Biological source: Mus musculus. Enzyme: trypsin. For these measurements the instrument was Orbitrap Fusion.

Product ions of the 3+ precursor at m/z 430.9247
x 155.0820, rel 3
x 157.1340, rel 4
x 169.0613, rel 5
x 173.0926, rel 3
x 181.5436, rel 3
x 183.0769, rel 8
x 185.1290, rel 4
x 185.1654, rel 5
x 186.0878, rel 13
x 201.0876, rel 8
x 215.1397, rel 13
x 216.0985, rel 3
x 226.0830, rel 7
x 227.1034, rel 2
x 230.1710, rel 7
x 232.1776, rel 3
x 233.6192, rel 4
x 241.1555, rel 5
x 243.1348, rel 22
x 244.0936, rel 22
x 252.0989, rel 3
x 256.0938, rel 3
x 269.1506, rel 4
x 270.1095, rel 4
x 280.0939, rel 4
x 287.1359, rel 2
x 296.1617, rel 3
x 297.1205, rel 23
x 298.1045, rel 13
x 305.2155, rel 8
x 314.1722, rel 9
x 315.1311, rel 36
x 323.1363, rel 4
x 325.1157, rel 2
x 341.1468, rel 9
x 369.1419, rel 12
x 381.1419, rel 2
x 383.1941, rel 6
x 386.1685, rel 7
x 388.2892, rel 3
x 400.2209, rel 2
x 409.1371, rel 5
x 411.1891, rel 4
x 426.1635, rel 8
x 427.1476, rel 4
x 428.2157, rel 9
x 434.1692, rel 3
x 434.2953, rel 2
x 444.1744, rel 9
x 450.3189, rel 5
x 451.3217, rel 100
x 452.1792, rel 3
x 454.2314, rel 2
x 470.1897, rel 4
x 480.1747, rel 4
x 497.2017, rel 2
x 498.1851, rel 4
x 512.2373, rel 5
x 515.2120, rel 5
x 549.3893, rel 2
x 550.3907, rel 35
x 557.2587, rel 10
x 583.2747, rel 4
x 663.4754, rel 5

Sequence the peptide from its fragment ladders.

The 3+ precursor ion, m/z 430.9247, has neutral mass 1289.752 Da.

The y series goes from the C-terminus, and its starting value is water plus a proton (19.018):
y1 451.3217: +432.3039 = K(+304.21)
y2 550.3907: +99.0690 = V
y3 663.4754: +113.0847 = L/I
From the last y ion to the intact peptide (MH+): 627.28 = a gap, not read here

The b series is read from the N-terminus and starts from a proton (1.007):
b2 243.1348: +242.1275 = tentatively E + L/I, order unknown
b3 314.1722: +71.0374 = A
b4 428.2157: +114.0435 = N
b5 557.2587: +129.0430 = E

b 557.2587 plus y 663.4754 differs from the neutral mass plus two protons by 71.03 = A

Reading, N- to C-terminus: [242.1275 Da]ANEALVK[TMTpro] (unresolved stretches are given as masses). L stands for leucine or isoleucine, which have the same mass.

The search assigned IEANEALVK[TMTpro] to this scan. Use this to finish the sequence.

- IE: calculated 242.127, observed 242.1275
The peptide's calculated mass is 1289.752 Da.

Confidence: high
Peak identities: a2 (215.14) | b2 (243.13) | b3-H2O (296.16) | internal-EAN-H2O (297.12) | tag ion (305.22) | b3 (314.17) | internal-EAN (315.13) | internal-ANEA (386.17) | a4 (400.22) | b4-NH3 (411.19) | b4 (428.22) | y1-NH3 (434.30) | internal-EANE (444.17) | y1 (451.32) | y2 (550.39) | b5 (557.26) | y3 (663.48)